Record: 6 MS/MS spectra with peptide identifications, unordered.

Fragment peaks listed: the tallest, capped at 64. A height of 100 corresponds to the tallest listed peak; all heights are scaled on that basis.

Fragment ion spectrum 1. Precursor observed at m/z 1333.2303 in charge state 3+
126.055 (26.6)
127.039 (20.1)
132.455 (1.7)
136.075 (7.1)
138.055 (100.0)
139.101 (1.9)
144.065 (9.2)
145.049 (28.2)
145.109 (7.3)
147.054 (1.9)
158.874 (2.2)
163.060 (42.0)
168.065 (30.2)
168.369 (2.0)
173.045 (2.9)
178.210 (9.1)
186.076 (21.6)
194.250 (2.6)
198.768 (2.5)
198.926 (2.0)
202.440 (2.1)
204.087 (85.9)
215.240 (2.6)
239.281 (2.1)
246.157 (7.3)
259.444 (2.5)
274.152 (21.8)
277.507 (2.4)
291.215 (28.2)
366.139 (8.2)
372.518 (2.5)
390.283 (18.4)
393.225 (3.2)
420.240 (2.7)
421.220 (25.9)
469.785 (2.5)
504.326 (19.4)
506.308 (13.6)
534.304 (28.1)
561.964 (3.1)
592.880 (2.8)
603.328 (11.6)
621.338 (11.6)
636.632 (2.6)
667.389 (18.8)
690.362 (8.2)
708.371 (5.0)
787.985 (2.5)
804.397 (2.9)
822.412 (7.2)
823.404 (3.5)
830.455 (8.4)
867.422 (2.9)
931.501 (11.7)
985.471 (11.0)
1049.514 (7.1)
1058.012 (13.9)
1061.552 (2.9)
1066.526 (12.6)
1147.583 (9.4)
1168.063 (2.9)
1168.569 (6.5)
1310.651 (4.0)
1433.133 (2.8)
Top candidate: [iTRAQ4plex]-EFLSSN[Glycan:HexNAc2Hex9]YSETYYNVK[iTRAQ4plex] picked at isotope +1
Reliability: 90%
Molecular formula: C162[13C]6H258N22[15N]2O86 | Monoisotopic mass: 3995.6695 Da | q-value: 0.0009
Peak labels: 138.06 [ox HexNAc fragment], 204.09 [ox HexNAc], 168.07 [ox HexNAc-2H2O], 291.22 [y1], 534.30 [b3], 421.22 [b2], 274.15 [b1], 186.08 [ox HexNAc-H2O], 504.33 [y3], 667.39 [y4], 390.28 [y2], 506.31 [a3], 1066.53 [Y0(2+)], 931.50 [y6], 603.33 [b4-H2O], 621.34 [b4], 985.47 [b7], 1147.58 [y8], 144.07 [ox HexNAc fragment], 830.46 [y5], 690.36 [b5-H2O], 366.14 [ox HexHexNAc], 246.16 [a1], 145.11 [whole tag], 822.41 [b6], 136.08 [imm. Y], 1168.57 [Y1(2+) 13C], 708.37 [b5], 1310.65 [y9], 393.23 [a2], 804.40 [b6-H2O], 1168.06 [Y1(2+)]

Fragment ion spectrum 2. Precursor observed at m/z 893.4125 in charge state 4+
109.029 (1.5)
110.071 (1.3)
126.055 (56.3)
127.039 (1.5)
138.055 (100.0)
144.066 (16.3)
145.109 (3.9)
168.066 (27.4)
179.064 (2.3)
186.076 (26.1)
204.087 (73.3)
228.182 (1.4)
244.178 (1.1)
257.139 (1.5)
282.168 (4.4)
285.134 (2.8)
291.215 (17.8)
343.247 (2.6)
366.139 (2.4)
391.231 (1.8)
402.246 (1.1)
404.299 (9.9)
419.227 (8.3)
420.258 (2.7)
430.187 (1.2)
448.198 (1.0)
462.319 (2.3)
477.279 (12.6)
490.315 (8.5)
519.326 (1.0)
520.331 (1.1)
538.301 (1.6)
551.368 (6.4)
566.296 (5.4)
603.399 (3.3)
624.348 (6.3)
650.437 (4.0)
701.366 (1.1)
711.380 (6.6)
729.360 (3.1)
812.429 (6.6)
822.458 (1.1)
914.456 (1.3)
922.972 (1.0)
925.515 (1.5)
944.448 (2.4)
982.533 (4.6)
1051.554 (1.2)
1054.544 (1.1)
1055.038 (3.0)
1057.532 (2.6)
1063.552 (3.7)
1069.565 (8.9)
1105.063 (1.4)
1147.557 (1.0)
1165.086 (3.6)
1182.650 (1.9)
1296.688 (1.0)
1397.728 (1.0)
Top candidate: [iTRAQ4plex]-HHFYTNISGLTSFGEK[iTRAQ4plex] with an N-glycan of about 1445 Da, composition not settled
Reliability: 90%
Peak labels: 138.06 [ox HexNAc fragment], 204.09 [ox HexNAc], 168.07 [ox HexNAc-2H2O], 186.08 [ox HexNAc-H2O], 291.22 [y1], 144.07 [ox HexNAc fragment], 477.28 [y3], 1069.57 [y9], 419.23 [b2], 812.43 [y6], 711.38 [y5], 624.35 [y4], 566.30 [b3], 982.53 [y8], 282.17 [b1], 145.11 [whole tag], 1063.55 [Y0(2+)], 1165.09 [Y1(2+)], 729.36 [b4], 285.13 [HF internal], 420.26 [y2], 1057.53 [b7], 944.45 [b6], 366.14 [ox HexHexNAc], 1182.65 [y10], 391.23 [a2], 538.30 [a3], 257.14 [HF-CO internal], 925.52 [y7], 914.46 [y15-NH3(2+)], 110.07 [imm. H], 1051.55 [y9-H2O], 402.25 [y2-H2O], 701.37 [a4], 1397.73 [y12], 448.20 [HFY internal], 922.97 [y15(2+)], 1296.69 [y11]

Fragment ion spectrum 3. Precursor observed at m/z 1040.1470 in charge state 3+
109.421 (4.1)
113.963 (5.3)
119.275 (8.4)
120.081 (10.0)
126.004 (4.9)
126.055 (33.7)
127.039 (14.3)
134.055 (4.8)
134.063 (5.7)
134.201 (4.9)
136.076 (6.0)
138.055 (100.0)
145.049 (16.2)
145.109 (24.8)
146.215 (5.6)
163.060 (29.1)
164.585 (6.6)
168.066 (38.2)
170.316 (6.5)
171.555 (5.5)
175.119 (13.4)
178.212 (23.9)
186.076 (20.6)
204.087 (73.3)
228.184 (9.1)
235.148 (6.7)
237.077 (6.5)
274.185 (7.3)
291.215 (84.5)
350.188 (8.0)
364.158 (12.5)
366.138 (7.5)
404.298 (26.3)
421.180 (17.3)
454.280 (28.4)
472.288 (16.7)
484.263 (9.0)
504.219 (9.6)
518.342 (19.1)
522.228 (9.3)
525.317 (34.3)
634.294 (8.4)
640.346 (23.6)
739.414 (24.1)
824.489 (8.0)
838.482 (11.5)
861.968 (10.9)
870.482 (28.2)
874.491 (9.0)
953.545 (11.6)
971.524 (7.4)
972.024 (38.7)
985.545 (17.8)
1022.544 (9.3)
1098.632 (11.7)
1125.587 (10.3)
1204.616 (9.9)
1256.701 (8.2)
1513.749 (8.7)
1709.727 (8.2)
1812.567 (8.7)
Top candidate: [iTRAQ4plex]-AGPN[Glycan:HexNAc2Hex6]GTLFVVDAYK[iTRAQ4plex]
Reliability: 90%
Molecular formula: C127[13C]6H212N20[15N]2O62 | Monoisotopic mass: 3117.4254 Da | Error: -2.0 ppm | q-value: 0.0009
Peak labels: 138.06 [ox HexNAc fragment], 291.22 [y1], 204.09 [ox HexNAc], 972.02 [Y1(2+)], 168.07 [ox HexNAc-2H2O], 525.32 [y3], 454.28 [y2], 870.48 [Y0(2+)], 145.11 [whole tag], 739.41 [y5], 640.35 [y4], 186.08 [ox HexNAc-H2O], 985.55 [y7], 1098.63 [y8], 838.48 [y6], 120.08 [imm. F], 484.26 [b4], 1256.70 [y10], 366.14 [ox HexHexNAc], 274.19 [y1-NH3], 136.08 [imm. Y]

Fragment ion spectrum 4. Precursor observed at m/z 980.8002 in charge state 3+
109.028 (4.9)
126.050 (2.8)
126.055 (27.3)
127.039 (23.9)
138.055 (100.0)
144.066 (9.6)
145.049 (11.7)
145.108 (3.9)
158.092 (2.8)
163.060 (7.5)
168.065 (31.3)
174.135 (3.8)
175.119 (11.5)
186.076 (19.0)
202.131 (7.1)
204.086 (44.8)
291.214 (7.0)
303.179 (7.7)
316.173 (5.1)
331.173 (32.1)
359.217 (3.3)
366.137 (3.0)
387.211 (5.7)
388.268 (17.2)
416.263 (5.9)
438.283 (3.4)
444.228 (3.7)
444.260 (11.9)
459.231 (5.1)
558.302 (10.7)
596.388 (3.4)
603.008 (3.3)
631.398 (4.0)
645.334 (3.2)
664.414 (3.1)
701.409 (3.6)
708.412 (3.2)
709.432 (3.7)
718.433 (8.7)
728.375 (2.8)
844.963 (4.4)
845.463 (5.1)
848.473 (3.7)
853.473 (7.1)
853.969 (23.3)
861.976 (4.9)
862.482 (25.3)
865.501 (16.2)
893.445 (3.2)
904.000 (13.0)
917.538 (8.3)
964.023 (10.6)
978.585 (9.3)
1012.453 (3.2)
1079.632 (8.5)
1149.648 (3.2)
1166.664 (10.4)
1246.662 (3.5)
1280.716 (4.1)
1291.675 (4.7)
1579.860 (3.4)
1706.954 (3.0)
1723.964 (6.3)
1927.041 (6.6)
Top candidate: [iTRAQ4plex]-GELN[Glycan:HexNAc2Hex5]STLFSSRPK[iTRAQ4plex]
Reliability: 90%
Molecular formula: C116[13C]6H202N22[15N]2O58 | Monoisotopic mass: 2939.3737 Da | Error: +1.7 ppm | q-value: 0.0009
Peak labels: 138.06 [ox HexNAc fragment], 204.09 [ox HexNAc], 331.17 [b2], 168.07 [ox HexNAc-2H2O], 862.48 [Y0(2+)], 186.08 [ox HexNAc-H2O], 388.27 [y2], 865.50 [y6], 444.26 [b3], 558.30 [b4], 964.02 [Y1(2+)], 1166.66 [y9], 144.07 [ox HexNAc fragment], 978.59 [y7], 718.43 [y5], 1079.63 [y8], 303.18 [a2], 202.13 [b1], 291.21 [y1], 1927.04 [Y1], 1723.96 [Y0], 416.26 [a3], 1280.72 [y10], 631.40 [y4], 145.11 [whole tag], 174.14 [a1], 848.47 [y6-NH3], 701.41 [y5-NH3], 1149.65 [y9-NH3], 645.33 [b5], 366.14 [ox HexHexNAc], 728.38 [b6-H2O]

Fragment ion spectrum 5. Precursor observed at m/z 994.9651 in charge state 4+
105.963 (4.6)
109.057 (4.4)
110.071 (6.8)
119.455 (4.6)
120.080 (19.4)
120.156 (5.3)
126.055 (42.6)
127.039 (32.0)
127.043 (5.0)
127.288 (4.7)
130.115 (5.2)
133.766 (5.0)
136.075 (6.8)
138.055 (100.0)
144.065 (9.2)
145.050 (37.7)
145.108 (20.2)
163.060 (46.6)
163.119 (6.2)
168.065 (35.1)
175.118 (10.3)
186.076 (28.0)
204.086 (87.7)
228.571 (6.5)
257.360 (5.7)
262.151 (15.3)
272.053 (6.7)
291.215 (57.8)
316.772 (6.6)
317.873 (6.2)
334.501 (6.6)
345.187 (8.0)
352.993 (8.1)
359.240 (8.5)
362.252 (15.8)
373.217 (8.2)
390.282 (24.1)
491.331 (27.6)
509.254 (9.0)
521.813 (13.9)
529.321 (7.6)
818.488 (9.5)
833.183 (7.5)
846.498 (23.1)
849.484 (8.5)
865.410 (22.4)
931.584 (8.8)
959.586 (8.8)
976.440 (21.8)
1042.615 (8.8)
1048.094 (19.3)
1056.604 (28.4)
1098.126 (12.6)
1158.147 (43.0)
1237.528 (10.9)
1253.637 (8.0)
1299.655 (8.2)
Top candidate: [iTRAQ4plex]-RVEGLFLTFSGGN[Glycan:HexNAc2Hex9]VTVK[iTRAQ4plex]
Reliability: 90%
Molecular formula: C161[13C]6H274N26[15N]2O81 | Monoisotopic mass: 3975.8324 Da | Error: -0.3 ppm | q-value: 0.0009
Peak labels: 138.06 [ox HexNAc fragment], 204.09 [ox HexNAc], 291.22 [y1], 1158.15 [Y1(2+)], 168.07 [ox HexNAc-2H2O], 1056.60 [Y0(2+)], 186.08 [ox HexNAc-H2O], 491.33 [y3], 390.28 [y2], 846.50 [b6], 145.11 [whole tag], 120.08 [imm. F], 521.81 [b8-H2O(2+)], 818.49 [y7], 144.07 [ox HexNAc fragment], 959.59 [b7], 1042.62 [b8-H2O], 931.58 [a7], 529.32 [b3]

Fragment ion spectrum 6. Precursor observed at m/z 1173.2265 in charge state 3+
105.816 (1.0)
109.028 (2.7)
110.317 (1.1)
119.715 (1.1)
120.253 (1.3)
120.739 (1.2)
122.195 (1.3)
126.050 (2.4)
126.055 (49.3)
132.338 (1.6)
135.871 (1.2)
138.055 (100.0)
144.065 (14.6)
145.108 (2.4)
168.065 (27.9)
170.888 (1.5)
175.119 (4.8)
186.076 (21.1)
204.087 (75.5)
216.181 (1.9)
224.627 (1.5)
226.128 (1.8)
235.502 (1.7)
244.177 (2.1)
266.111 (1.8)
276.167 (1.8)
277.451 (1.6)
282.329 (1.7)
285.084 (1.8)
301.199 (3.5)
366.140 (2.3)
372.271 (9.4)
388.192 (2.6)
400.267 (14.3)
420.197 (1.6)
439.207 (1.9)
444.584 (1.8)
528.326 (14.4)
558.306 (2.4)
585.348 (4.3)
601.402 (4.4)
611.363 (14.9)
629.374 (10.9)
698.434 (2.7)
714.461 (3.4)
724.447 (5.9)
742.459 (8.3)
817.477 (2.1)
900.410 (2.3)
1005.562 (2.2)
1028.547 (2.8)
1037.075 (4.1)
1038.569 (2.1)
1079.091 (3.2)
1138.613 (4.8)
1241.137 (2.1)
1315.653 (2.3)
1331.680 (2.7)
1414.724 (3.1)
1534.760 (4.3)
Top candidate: [iTRAQ4plex]-VGVQTLPDNSTSELLVTR carrying about 1445 Da of N-glycan of unsettled composition
Reliability: 90%
Peak labels: 138.06 [ox HexNAc fragment], 204.09 [ox HexNAc], 168.07 [ox HexNAc-2H2O], 186.08 [ox HexNAc-H2O], 611.36 [b5-H2O], 144.07 [ox HexNAc fragment], 528.33 [b4], 400.27 [b3], 629.37 [b5], 372.27 [a3], 742.46 [b6], 724.45 [b6-H2O], 1138.61 [Y1(2+)], 175.12 [y1], 601.40 [y5], 1037.08 [Y0(2+)], 301.20 [b2], 714.46 [a6], 1331.68 [y12], 145.11 [whole tag], 366.14 [ox HexHexNAc], 1005.56 [y9], 817.48 [y7], 244.18 [b1], 216.18 [a1], 276.17 [y2]

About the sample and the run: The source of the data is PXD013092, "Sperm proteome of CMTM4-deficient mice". The origin of the sample is Mus musculus. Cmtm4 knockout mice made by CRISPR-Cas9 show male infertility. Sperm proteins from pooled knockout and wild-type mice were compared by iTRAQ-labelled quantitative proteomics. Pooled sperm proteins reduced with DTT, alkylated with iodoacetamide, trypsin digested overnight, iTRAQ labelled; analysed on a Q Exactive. Conditions of this sample: material: sperm; itraq mix: Cmtm4 knockout and wild type. Protease used: trypsin. The measurements were made on Q Exactive.